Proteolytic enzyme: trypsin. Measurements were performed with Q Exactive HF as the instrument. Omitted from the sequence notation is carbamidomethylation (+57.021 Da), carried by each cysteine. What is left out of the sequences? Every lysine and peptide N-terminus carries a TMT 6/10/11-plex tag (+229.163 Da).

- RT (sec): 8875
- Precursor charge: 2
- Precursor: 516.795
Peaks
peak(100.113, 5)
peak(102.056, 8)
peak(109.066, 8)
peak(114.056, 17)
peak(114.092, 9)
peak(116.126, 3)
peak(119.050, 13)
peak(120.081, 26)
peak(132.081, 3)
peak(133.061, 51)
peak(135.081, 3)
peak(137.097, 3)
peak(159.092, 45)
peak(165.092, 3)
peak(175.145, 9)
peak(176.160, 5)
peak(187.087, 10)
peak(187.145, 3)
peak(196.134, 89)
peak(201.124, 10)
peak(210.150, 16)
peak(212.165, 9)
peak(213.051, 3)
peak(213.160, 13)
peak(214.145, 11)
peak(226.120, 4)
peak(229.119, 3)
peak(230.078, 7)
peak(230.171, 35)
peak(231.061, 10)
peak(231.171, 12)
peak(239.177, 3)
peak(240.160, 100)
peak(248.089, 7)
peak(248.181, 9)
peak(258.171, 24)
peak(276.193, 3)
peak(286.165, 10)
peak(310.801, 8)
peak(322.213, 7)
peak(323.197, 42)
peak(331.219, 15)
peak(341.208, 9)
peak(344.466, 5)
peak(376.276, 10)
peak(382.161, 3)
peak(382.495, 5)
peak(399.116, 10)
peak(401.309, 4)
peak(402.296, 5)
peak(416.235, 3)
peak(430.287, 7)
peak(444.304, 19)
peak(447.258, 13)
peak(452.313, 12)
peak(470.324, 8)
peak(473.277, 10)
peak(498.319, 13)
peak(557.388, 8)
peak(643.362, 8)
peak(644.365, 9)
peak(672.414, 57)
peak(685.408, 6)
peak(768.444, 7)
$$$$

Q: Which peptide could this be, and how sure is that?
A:
* TLLDIDN (prob. 0.98)

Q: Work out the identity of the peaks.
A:
m/z 133.061: y1
m/z 230.078: y2-H2O
m/z 230.171: whole tag
m/z 231.061: y2-NH3
m/z 248.089: y2
m/z 331.219: b1
m/z 444.304: b2
m/z 557.388: b3
m/z 672.414: b4